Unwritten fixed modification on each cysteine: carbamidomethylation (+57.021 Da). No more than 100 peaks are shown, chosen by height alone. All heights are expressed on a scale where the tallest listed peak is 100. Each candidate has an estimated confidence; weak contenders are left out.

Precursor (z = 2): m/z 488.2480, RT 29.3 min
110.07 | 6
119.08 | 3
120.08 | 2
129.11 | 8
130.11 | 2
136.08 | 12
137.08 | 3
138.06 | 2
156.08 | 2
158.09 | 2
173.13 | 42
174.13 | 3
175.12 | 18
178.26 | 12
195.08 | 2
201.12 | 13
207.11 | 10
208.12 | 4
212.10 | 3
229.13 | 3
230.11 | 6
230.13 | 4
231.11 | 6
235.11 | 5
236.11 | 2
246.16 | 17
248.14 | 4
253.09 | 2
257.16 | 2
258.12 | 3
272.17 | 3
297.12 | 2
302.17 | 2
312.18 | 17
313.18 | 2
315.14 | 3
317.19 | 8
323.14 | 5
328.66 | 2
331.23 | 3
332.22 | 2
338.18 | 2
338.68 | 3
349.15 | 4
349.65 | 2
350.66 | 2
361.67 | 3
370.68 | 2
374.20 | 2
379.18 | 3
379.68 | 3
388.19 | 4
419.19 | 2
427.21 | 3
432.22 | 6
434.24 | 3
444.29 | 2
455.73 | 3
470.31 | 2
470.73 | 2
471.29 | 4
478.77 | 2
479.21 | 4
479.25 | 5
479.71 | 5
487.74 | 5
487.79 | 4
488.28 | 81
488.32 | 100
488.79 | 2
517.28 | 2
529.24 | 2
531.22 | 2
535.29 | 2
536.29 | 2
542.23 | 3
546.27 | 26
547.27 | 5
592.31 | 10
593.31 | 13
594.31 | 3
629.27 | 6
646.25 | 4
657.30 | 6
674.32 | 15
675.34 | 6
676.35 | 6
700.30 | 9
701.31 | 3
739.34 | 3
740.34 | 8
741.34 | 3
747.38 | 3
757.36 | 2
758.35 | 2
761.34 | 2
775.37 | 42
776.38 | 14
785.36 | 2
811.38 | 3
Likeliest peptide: SLTQNDAAR
Reliability: 0.99
Other candidates: n/a
Modified residues: none; Formula: C38H66N14O16; Precursor error: +3.4 ppm; Bonds covered: 7 of 8; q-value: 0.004; Protein match: DNA 3'-5' helicase (RHE_CH00026, Q2KE77); Location: 859-867; Organism: Rhizobium etli
Annotation:
158.09 → y1-NH3
173.13 → a2
174.13 → a2 13C
175.12 → y1
201.12 → b2
212.10 → int TQ-H2O
229.13 → y2-NH3
230.11 → int TQ
246.16 → y2
302.17 → b3
317.19 → y3
328.66 → y6-H2O^2
379.18 → y7-H2O^2
379.68 → y7-NH3^2
388.19 → y7^2
432.22 → y4
479.25 → precursor-H2O^2
529.24 → y5-NH3
546.27 → y5
547.27 → y5 13C
657.30 → y6-NH3
674.32 → y6
757.36 → y7-H2O
758.35 → y7-NH3
775.37 → y7
776.38 → y7 13C

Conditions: The analysed material came from Rhizobium etli CFN 42. Experimental condition: strain: CFN42; material: bacteroids from root nodules; setting: symbiosis with Phaseolus vulgaris; time: 18 days post-inoculation. Enzyme used for proteolysis: trypsin. Instrument: LTQ; fragmentation: HCD.